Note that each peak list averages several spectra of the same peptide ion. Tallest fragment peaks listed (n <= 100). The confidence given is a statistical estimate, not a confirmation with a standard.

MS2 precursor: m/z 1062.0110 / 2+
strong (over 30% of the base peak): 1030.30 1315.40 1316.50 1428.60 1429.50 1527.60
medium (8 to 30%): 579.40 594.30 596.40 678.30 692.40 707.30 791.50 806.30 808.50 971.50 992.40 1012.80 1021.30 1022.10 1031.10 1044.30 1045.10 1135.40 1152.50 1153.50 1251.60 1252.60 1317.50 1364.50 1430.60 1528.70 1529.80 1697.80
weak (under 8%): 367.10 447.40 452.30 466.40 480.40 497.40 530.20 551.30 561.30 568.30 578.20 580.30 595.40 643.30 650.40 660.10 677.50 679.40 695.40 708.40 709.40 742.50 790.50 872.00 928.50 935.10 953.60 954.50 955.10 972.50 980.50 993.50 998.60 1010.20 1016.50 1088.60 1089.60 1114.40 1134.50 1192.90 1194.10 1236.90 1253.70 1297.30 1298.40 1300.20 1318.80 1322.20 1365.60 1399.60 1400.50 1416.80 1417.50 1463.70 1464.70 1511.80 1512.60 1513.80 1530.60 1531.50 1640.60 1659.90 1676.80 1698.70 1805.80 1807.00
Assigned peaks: 594.30: y5, 707.30: y6 +I, 806.30: y7 +V, 992.40: y9 +GE, 1152.50: y10 +C[Carbamidomethyl], 1315.40: y11 +Y, 1428.60: y12 +I, 1527.60: y13 +V, 1697.80: y15 +GL, 1012.80: y18^2+ +PDN, 596.40: b6, 695.40: b7 +V, 808.50: b8 +I, 971.50: b9 +Y, 1416.80: b13, 1676.80: b15 +IM[Oxidation], 1805.80: b16 +E, 1134.50: y10-H2O, 1135.40: y10-NH3, 578.20: b6-H2O, 579.40: b6-NH3, 678.30: b7-NH3, 790.50: b8-H2O, 791.50: b8-NH3, 953.60: b9-H2O, 954.50: b9-NH3, 1114.40: b10-NH3, 1399.60: b13-NH3, 1511.80: b14-H2O, 1512.60: b14-NH3, 568.30: a6, 580.30: b6-NH3 isotope, 595.40: y5 isotope, 679.40: b7-NH3 isotope, 708.40: y6 isotope, 972.50: b9 isotope, 993.50: y9 isotope, 1153.50: y10 isotope, 1316.50: y11 isotope, 1400.50: b13-NH3 isotope, 1429.50: y12 isotope, 1528.70: y13 isotope, 1698.70: y15 isotope, 1807.00: b16 isotope
Proposed peptides:
1) VPDNGLVIYC[Carbamidomethyl]GEVIM[Oxidation]EGNK (99%)
Calculated mass: 2122.0075 Da; Intensity explained: 56%; Protein: Eukaryotic peptide chain release factor subunit 1 (sup45, P79063); Position in protein: 85-103; Order not shown by the fragments: P2-N4, G5-L6, G11-E12, G17-K19

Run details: Species: Schizosaccharomyces pombe. The method of fragmentation was CID. Fragment tolerance: 0.5 m/z.